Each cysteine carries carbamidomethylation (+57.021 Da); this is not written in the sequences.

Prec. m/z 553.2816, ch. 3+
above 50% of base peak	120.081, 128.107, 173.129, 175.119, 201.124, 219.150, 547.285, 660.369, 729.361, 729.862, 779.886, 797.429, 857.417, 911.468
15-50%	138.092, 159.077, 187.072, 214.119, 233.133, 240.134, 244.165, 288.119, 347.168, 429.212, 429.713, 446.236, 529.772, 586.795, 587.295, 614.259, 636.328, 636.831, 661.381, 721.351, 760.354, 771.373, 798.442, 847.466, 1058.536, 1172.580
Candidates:
1. VTGEVNFNHLTVGDR: confident, 99%
Calculated mass: 1656.8220 Da | Precursor mass error: +0.6 ppm | Matched intensity: 74% | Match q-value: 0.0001 | Order not fixed by the main ion series: G3-E4, G13-D14
Annotation:
ion	m/z
y1	175.119
y3	347.168
y4	446.236
y5	547.285
y6	660.369
y7	797.429
y8	911.468
y9	1058.536
y9²⁺	529.772
y10	1172.580
y10²⁺	586.795
y11²⁺	636.328
y13²⁺	729.361
y14²⁺	779.886
b2	201.124
y4-NH3	429.212
y14-NH3²⁺	771.373
b3-H2O	240.134
a2	173.129
internal TG	159.077
internal GE	187.072
internal VN	214.119
internal TGE	288.119
imm. F	120.081
y10²⁺+i	587.295
y11²⁺+i	636.831
y13²⁺+i	729.862

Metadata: Sample details: organism: Helicobacter pylori. Proteolysis: trypsin.